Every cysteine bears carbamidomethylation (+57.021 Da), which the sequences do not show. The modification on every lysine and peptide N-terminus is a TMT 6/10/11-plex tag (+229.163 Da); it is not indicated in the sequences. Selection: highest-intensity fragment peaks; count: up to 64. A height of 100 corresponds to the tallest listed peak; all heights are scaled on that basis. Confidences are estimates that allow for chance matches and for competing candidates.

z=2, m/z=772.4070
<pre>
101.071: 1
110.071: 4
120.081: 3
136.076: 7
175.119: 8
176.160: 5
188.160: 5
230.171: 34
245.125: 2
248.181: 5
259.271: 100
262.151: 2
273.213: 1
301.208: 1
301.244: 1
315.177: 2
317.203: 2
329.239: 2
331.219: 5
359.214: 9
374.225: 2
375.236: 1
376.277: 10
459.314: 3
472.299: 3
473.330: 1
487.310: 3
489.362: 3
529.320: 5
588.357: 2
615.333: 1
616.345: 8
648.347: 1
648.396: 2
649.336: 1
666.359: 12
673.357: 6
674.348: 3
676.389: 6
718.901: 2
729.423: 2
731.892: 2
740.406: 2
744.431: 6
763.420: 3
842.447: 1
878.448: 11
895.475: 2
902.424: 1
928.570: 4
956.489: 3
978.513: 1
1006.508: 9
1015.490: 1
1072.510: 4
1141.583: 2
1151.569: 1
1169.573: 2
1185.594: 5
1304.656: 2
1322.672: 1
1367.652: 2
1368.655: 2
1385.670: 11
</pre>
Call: ELGFSDQYISR
Conf.: 0.90
Also possible: n/a
Modifications: only the fixed ones | Elemental formula: C66[13C]4H107N16[15N]O22 | Calculated mass: 1542.7881 Da | Error: +7.3 ppm | Bonds covered: 10 of 10 | Protein match: Carbamoyl phosphate synthase pyrimidine-specific large chain (pyrAB, P25994) | Residues: 487-497 | Measured neutral mass: 1542.799 Da | Residues the ladder does not order: none
Assignments:
- immonium Q, 101.071
- immonium F, 120.081
- immonium Y, 136.076
- y1, 175.119
- intact tag, 230.171
- y2-NH3, 245.125
- y2, 262.151
- a1, 331.219
- b1, 359.214
- y3, 375.236
- b2, 472.299
- b3, 529.320
- y5-H2O, 648.347
- a4, 648.396
- y5-NH3, 649.336
- y5, 666.359
- b4, 676.389
- b5, 763.420
- b6, 878.448
- a7, 978.513
- b7, 1006.508
- y8, 1015.490
- y9, 1072.510
- a8, 1141.583
- b8-H2O, 1151.569
- b8, 1169.573
- y10, 1185.594
Probably co-isolated: SGLEPENVLK, charge 2, m/z 772.46; its peaks: b2 374.225, y1 376.277, b3 487.310, y2 489.362, b6 842.447, y6 928.570, b7 956.489

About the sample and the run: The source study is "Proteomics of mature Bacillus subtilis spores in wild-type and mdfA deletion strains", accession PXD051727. Sample from Bacillus subtilis PY79. Recorded for this sample: strain: PY79; material: mature spores; extract: high pH reversed-phase peptide fraction; fraction: 3. Digested with trypsin. The instrument used was Orbitrap Fusion.